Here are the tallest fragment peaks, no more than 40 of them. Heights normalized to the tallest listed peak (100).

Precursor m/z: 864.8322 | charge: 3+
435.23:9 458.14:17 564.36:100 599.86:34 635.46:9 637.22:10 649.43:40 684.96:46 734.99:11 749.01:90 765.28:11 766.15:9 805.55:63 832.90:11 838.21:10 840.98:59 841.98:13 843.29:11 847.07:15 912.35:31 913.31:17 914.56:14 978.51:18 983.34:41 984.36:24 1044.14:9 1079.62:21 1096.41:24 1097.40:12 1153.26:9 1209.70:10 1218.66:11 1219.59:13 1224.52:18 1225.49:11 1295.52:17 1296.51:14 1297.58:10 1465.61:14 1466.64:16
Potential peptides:
- (tmt)-QK(tmt)LSPDAVAQLAFQMAFLR: very strong
Chemical formula: C113[13C]8H196N28[15N]2O30S
Mass error: +3.2 ppm
Intensity explained: 83%
Backbone bonds with an ion: 14 of 18
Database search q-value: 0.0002
From protein: Carnitine O-palmitoyltransferase 2, mitochondrial (CPT2, P23786)
Neutral mass: 2591.475 Da
Residues whose order the peaks leave open: Q1-S4, P5-D6
Interpreted peaks:
y3: 435.23
b4^2: 458.14
b6^2: 564.36
b7^2: 599.86
y5: 637.22
b8^2: 649.43
b9^2: 684.96
b10^2: 749.01
y6: 765.28
b11^2: 805.55
b12^2: 840.98
y7: 912.35
y7+i: 913.31
b14^2: 978.51
y8: 983.34
y8+i: 984.36
b15^2: 1044.14
b16^2: 1079.62
y9: 1096.41
y9+i: 1097.40
b17^2: 1153.26
b18^2: 1209.70
y10: 1224.52
y10+i: 1225.49
y11: 1295.52
y11+i: 1296.51
y13: 1465.61

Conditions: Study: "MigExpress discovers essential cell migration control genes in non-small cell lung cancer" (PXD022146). The sample was taken from Homo sapiens. Experimental condition: material: cultured cells (cell lysate); medium: RPMI with 10% FBS. The enzyme used for digestion was trypsin. Which instrument and fragmentation? Orbitrap Fusion Lumos and CID. Fragment m/z values are accurate only to about 0.5.